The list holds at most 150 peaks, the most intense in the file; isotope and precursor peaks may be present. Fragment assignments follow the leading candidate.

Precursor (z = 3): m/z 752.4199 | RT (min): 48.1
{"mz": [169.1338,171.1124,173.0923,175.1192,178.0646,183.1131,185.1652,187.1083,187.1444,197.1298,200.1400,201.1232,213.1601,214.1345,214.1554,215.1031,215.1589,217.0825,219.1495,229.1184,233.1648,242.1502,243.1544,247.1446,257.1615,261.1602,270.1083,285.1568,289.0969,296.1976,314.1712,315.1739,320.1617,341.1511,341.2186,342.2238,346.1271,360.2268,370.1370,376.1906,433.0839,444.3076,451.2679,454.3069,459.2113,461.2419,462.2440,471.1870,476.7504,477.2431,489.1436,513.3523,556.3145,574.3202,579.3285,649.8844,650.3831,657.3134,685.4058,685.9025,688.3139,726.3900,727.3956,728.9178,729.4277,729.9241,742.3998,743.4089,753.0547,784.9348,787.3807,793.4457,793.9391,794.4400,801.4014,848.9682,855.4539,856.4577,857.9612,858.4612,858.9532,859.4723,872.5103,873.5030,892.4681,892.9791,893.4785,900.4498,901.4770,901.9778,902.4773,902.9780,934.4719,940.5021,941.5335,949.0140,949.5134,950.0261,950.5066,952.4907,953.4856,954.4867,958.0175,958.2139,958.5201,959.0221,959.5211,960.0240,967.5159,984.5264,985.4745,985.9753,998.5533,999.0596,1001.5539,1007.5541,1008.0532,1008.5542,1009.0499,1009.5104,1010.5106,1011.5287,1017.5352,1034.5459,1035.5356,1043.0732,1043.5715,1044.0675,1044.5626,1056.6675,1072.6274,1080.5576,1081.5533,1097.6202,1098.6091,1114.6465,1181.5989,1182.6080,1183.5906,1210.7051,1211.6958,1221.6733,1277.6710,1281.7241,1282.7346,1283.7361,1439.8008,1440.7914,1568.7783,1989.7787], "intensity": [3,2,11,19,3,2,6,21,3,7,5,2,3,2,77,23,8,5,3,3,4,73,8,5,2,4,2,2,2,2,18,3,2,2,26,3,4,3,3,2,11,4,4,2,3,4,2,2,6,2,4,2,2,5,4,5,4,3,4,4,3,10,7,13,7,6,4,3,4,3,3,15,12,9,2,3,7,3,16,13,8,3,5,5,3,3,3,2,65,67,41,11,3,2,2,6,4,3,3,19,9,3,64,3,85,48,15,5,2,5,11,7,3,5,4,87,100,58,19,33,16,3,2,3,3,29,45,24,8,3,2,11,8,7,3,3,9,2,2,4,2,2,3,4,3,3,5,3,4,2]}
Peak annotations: 175.1192 -> y1 | 444.3076 -> y3 | 872.5103 -> y6 | 1001.5539 -> y7 | 1114.6465 -> y8 | 649.8844 -> y10^2 | 685.4058 -> y11^2 | 728.9178 -> y12^2 | 793.4457 -> y13^2 | 857.9612 -> y14^2 | 901.4770 -> y15^2 | 958.0175 -> y16^2 | 1007.5541 -> y17^2 | 1043.0732 -> y18^2 | 171.1124 -> b1 | 242.1502 -> b2 | 341.2186 -> b3 | 454.3069 -> b4 | 742.3998 -> y5-NH3 | 984.5264 -> y7-NH3 | 1097.6202 -> y8-NH3 | 1210.7051 -> y9-NH3 | 1281.7241 -> y10-NH3 | 1439.8008 -> y12-NH3 | 892.4681 -> y15-H2O^2 | 949.0140 -> y16-H2O^2 | 998.5533 -> y17-H2O^2 | 214.1554 -> a2 | 183.1131 -> LS-H2O internal | 185.1652 -> VL-CO internal | 201.1232 -> LS internal | 213.1601 -> VL internal | 217.0825 -> SE internal | 346.1271 -> SEE internal | 459.2113 -> LSEE internal | 215.1589 -> a2 isotope | 243.1544 -> b2 isotope | 342.2238 -> b3 isotope | 650.3831 -> y10^2 isotope | 685.9025 -> y11^2 isotope | 743.4089 -> y5-NH3 isotope | 858.4612 -> y14^2 isotope | 901.9778 -> y15^2 isotope | 902.4773 -> y15^2 2nd isotope | 902.9780 -> y15^2 3rd isotope | 949.5134 -> y16-H2O^2 isotope | 958.5201 -> y16^2 isotope | 959.0221 -> y16^2 2nd isotope | 959.5211 -> y16^2 3rd isotope | 999.0596 -> y17-H2O^2 isotope | 1008.0532 -> y17^2 isotope | 1008.5542 -> y17^2 2nd isotope | 1009.0499 -> y17^2 3rd isotope | 1043.5715 -> y18^2 isotope | 1044.0675 -> y18^2 2nd isotope | 1044.5626 -> y18^2 3rd isotope | 1282.7346 -> y10-NH3 isotope | 1283.7361 -> y10-NH3 2nd isotope
Rank 1: (+57.02)-LAVLSEESAALLELWELRR [more likely than not]
Precursor neutral mass: 2254.238 Da

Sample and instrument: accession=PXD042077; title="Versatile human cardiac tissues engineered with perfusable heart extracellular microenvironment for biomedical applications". Sample: Sus scrofa domesticus. Decellularized porcine heart extracellular matrix (HEM) hydrogel, used as a scaffold for engineered human cardiac tissues, was profiled by bottom-up proteomics. The design tests reproducibility across production batches from one donor (A#1–A#3) and across different donor hearts (A, B, C). Experimental condition: material: decellularized heart extracellular matrix hydrogel. Cleaved with trypsin. MS2 spectra: HCD, acquired on Q Exactive HF.